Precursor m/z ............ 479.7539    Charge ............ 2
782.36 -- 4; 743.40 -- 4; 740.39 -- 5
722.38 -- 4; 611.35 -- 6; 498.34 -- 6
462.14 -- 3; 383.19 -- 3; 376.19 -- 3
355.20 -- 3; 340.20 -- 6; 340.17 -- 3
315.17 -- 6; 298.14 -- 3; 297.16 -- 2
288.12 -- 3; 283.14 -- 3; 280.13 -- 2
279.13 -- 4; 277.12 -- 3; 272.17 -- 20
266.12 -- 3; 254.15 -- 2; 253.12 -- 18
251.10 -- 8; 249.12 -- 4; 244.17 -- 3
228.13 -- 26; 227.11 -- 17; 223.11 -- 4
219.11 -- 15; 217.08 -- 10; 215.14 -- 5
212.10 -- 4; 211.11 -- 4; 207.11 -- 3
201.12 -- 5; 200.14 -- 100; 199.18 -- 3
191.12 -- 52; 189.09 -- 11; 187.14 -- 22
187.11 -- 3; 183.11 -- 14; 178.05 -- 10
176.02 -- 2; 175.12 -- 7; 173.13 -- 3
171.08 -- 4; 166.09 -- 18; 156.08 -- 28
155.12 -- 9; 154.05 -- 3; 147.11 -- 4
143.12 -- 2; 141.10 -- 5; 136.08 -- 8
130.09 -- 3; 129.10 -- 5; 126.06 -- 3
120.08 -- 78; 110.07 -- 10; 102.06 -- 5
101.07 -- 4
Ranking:
1. AFEGTLLAH (likely)
Observed mass: 957.493 Da
Fragment ions: 102.06 -> Imm-E, 110.07 -> Imm-H, 120.08 -> Imm-F, 156.08 -> y1, 191.12 -> a2, 219.11 -> b2, 227.11 -> y2, 288.12 -> internal-EGT, 611.35 -> y6, 722.38 -> y7-H2O, 740.39 -> y7

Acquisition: The enzyme used for digestion was trypsin. MS instrument: Q Exactive HF | fragmentation: HCD.